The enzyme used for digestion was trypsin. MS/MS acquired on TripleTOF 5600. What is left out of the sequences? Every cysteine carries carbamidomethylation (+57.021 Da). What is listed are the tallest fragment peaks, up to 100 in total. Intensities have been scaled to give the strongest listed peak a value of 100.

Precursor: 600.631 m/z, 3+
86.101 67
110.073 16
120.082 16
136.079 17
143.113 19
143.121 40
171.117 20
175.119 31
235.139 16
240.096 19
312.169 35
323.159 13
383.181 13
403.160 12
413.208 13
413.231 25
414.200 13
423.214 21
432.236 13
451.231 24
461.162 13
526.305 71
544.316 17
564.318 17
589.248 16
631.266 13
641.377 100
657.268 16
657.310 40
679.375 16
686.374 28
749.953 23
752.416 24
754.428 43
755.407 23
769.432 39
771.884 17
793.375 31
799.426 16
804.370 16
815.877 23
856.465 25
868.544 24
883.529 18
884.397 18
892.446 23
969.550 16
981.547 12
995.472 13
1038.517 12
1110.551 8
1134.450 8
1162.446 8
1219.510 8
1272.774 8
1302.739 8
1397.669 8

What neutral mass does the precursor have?
Using (m/z − 1.00728) × 3, the mass is 1798.871 Da.

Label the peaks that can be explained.
641.377 y5, 526.305 y4-H2O, 769.432 y6, 175.119 y1, 752.416 y6-NH3, 240.096 b2, 544.316 y4, 589.248 b4, 403.160 b3

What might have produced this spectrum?
* [Gln->pyro-Glu]-QQYWTEVLQPLQQR - 99%

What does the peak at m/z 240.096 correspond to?
The ion b2 accounts for m/z 240.096: the first 2 residues (QQ), charge 1+.

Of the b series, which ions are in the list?
b2, b3 and b4.

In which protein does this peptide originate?
Exportin-4 (XPO4, Q9C0E2), residues 769 to 782.

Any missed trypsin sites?
No missed sites.